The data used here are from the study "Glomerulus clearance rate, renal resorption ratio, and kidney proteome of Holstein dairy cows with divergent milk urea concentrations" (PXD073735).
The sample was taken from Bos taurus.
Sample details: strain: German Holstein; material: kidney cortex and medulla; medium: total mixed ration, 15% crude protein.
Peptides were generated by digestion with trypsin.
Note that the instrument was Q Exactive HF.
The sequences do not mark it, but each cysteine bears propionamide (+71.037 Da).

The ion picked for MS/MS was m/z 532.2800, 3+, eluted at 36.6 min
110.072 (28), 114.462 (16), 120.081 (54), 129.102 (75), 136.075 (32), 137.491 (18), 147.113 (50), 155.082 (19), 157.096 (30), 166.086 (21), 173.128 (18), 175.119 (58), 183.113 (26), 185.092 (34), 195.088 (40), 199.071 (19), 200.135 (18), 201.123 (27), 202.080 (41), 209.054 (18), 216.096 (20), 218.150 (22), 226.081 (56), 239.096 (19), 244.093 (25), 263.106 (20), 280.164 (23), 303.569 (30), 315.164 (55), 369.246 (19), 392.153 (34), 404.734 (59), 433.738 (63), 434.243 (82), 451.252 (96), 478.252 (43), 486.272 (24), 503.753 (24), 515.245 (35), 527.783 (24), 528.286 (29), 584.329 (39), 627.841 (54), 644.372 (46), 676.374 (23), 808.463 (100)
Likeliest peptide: ENPSLVM[+15.9949]PPKPVDR - 99%
Mods: oxidation on M7 | Monoisotopic mass: 1593.8185 Da | Share of listed intensity explained: 41% | Bond coverage: 8 of 13 | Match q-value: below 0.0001 | Organism: Bos taurus | Measured neutral mass: 1593.818 Da | Order not fixed by the main ion series: E1-N2, P8-K10, P11-D13
Peak assignments: [(175.12, "y1+"), (216.10, "a2+"), (226.08, "b2-H2O+"), (244.09, "b2+"), (404.73, "y7++"), (451.25, "y12+++"), (478.25, "y8++"), (486.27, "y4+"), (527.78, "y9++"), (528.29, "y9++ isotope"), (584.33, "y10++"), (627.84, "y11++"), (644.37, "y12-CH4SO++"), (676.37, "y12++"), (808.46, "y7+")]